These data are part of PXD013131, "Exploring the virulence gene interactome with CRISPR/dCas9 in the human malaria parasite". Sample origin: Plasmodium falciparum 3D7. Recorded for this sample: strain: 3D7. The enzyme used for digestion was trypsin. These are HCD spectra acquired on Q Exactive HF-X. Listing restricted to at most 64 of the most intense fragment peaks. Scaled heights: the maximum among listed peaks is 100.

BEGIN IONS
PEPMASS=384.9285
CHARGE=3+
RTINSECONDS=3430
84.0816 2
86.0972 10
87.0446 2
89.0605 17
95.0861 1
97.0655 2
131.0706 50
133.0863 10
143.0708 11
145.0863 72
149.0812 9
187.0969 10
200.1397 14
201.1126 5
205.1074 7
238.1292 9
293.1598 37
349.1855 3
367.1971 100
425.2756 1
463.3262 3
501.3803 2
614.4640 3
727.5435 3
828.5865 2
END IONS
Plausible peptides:
1. NLPTILLLKK - 90%
Formula: C55H101N13O13; Protein match: Thioredoxin-like mero protein (PF3D7_1104400, Q8IIV8); Neutral mass: 1151.764 Da
Peak annotations: a2 at 200.1397; L/I immonium at 86.0972; y6 at 727.5435; y8^2+ at 463.3262; y5 at 614.4640; y7 at 828.5865; y4 at 501.3803; K-17 immonium at 84.0816